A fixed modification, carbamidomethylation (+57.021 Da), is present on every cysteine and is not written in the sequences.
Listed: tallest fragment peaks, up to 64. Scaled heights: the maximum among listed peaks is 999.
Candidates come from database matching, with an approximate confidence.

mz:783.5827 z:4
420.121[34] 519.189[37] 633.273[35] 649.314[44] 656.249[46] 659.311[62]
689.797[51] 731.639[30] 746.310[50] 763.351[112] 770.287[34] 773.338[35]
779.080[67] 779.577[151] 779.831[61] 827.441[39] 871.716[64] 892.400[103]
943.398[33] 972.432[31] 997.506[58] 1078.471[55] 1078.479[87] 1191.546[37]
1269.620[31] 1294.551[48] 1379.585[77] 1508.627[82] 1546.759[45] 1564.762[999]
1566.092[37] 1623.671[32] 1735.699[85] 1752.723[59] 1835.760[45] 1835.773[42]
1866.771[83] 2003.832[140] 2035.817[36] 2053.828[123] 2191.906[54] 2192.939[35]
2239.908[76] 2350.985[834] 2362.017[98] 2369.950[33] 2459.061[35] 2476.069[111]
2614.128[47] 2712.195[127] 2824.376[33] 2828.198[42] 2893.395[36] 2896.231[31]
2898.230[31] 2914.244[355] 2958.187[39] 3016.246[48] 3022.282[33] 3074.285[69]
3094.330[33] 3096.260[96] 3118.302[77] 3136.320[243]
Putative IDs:
1) GCSDVHNGISTHNENNTSEWENCKADR, 99%
PTMs: only the fixed ones | Elemental formula: C123H187N43O50S2 | Theoretical neutral mass: 3130.2853 Da | Error: +5.2 ppm | Bond coverage: 16 of 26 | Residues whose order the peaks leave open: S3-D4, G8-I9, S10-T11, N15-T17, S18-E19, C23-R27
Annotated peaks: 2350.985 = b21-H2O | 2914.244 = y25 | 2003.832 = y16 | 2712.195 = y23 | 2053.828 = b19 | 763.351 = y6 | 2476.069 = y21 | 892.400 = y7 | 2362.017 = y20 | 1735.699 = y14-NH3 | 1866.771 = y15 | 1508.627 = b14 | 1379.585 = b13 | 2239.908 = b20 | 3074.285 = y26 | 779.080 = precursor-H2O^4 | 871.716 = y22^3 | 1752.723 = y14 | 1078.471 = y8 | 2191.906 = y18 | 689.797 = y11-NH3^2 | 1294.551 = y10 | 656.249 = b6 | 649.314 = y5 | 519.189 = b5 | 2035.817 = b19-H2O | 633.273 = b12^2 | 2459.061 = y21-NH3 | 770.287 = b7 | 420.121 = b4 | 1623.671 = y13 | 2896.231 = y25-H2O

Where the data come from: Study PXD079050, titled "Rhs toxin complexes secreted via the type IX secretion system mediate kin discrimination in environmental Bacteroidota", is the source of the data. The sample under study is from Chryseobacterium nematophagum. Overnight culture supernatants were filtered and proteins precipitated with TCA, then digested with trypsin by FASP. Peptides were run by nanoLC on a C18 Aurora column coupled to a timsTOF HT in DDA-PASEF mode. Sample details: material: culture supernatant (secreted proteins); time: overnight culture; extract: TCA precipitation. The protease here was trypsin. Recorded on timsTOF HT.